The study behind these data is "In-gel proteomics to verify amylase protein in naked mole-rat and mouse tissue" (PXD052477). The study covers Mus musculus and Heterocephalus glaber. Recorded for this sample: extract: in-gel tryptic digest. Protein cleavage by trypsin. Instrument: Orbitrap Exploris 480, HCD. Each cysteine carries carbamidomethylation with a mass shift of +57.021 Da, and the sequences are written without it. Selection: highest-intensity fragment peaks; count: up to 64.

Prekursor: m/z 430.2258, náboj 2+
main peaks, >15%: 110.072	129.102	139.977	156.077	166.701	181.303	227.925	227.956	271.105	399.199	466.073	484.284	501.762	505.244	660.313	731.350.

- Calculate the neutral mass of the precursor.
  Evaluating 2 × (m/z − 1.00728) gives 858.437 Da.

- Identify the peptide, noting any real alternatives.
  KANFKDH
Probability: 99%
Lower-ranked matches: none in contention

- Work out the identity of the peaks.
  110.072  imm H
156.077  y1
271.105  y2
399.199  y3
505.244  int. NFKD
660.313  y5
731.350  y6

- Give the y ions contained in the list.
  y1, y2, y3, y5 and y6.

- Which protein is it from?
  Enoyl-CoA hydratase, mitochondrial (Echs1, Q8BH95, Mus musculus), residues 284 to 290; number of other genes with the same peptide: 3.